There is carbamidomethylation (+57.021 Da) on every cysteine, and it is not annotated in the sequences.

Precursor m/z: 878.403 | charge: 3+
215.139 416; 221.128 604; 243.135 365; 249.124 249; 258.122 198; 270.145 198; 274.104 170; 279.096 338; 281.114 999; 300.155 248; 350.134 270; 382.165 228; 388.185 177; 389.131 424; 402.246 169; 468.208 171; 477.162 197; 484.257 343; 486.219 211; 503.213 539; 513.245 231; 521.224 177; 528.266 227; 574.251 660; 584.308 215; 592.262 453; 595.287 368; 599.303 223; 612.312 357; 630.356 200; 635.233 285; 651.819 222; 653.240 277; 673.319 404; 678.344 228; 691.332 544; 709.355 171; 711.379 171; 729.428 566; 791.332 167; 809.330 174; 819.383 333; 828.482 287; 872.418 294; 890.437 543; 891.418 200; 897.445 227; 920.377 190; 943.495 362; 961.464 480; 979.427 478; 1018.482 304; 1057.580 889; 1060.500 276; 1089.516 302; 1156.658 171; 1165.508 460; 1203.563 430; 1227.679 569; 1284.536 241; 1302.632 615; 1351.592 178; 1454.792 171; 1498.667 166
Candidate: ELYDAVQAAGANVLEGVSADDYTFD [99%]
Mods: none | Elemental formula: C115H169N27O44 | Theoretical neutral mass: 2632.1817 Da | Matched intensity: 45% | From protein: Flavodoxin (PBR_2474, D8DZB4) | Position in protein: 101-125 | Taxon: Segatella baroniae | Cleavage: one end was not made by the enzyme
Peak labels:
215.139 416 "a_2"; 221.128 604 "?"; 243.135 365 "b_2"; 249.124 249 "?"; 258.122 198 "?"; 270.145 198 "?"; 274.104 170 "int. SAD"; 279.096 338 "?"; 281.114 999 "y_2"; 300.155 248 "int. LEG"; 350.134 270 "int. YDA"; 382.165 228 "y_3"; 388.185 177 "b_3-H2O"; 389.131 424 "int. SADD"; 402.246 169 "?"; 468.208 171 "?"; 477.162 197 "?"; 484.257 343 "?"; 486.219 211 "?"; 503.213 539 "b_4-H2O"; 513.245 231 "?"; 521.224 177 "b_4"; 528.266 227 "?"; 574.251 660 "b_5-H2O"; 584.308 215 "?"; 592.262 453 "b_5"; 595.287 368 "?"; 599.303 223 "?"; 612.312 357 "?"; 630.356 200 "?"; 635.233 285 "?"; 651.819 222 "?"; 653.240 277 "?"; 673.319 404 "b_6-H2O"; 678.344 228 "?"; 691.332 544 "b_6"; 709.355 171 "?"; 711.379 171 "?"; 729.428 566 "?"; 791.332 167 "?"; 809.330 174 "?"; 819.383 333 "b_7"; 828.482 287 "?"; 872.418 294 "b_8-H2O"; 890.437 543 "b_8"; 891.418 200 "?"; 897.445 227 "?"; 920.377 190 "?"; 943.495 362 "?"; 961.464 480 "b_9"; 979.427 478 "?"; 1018.482 304 "b_10"; 1057.580 889 "?"; 1060.500 276 "?"; 1089.516 302 "b_11"; 1156.658 171 "?"; 1165.508 460 "?"; 1203.563 430 "b_12"; 1227.679 569 "?"; 1284.536 241 "?"; 1302.632 615 "b_13"; 1351.592 178 "?"; 1454.792 171 "?"; 1498.667 166 "?"

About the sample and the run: The sample material stems from Segatella baroniae B14. Sample details: strain: B14; material: cells; medium: M2-B. The proteins were cleaved with trypsin. Which instrument and fragmentation? Q Exactive HF and HCD.